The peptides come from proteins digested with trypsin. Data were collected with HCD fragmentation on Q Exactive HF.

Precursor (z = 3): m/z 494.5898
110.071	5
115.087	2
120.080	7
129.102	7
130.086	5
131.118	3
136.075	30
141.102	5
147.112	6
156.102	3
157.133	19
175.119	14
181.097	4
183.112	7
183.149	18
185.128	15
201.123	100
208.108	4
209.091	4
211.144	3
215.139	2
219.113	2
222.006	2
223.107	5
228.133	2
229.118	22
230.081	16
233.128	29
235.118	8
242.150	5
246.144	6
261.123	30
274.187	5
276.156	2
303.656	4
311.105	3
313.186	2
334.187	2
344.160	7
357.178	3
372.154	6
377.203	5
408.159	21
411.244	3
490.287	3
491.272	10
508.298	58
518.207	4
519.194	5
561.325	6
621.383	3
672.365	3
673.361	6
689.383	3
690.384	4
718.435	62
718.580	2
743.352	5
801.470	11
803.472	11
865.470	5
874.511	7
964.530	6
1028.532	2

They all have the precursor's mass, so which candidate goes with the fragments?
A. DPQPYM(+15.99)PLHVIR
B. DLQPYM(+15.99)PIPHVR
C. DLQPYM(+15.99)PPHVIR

It is B, DLQPYM(+15.99)PIPHVR. b and y ion matches: 1 for A, 10 for B and 7 for C.

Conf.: 0.99
Labelled peaks: immonium H = 110.071 | immonium Y = 136.075 | y1 = 175.119 | int. PI-CO = 183.149 | a2 = 201.123 | int. PI = 211.144 | b2 = 229.118 | int. PY-CO = 233.128 | int. PH = 235.118 | int. LQ = 242.150 | int. PY = 261.123 | y2 = 274.187 | int. YM(+15.99) = 311.105 | int. PHV = 334.187 | b3 = 357.178 | int. PYM(+15.99) = 408.159 | y3 = 411.244 | y4-NH3 = 491.272 | y4 = 508.298 | y5 = 621.383 | y6 = 718.435 | y7-CH4SO = 801.470 | y7 = 865.470 | y8-CH4SO = 964.530 | y8 = 1028.532
Further peaks fit a co-eluting peptide: LALQALTEK/2 at m/z 493.80, with y1 = 147.112 | b2 = 185.128 | y2 = 276.156 | y3 = 377.203 | y4 = 490.287 | y5 = 561.325 | y6 = 689.383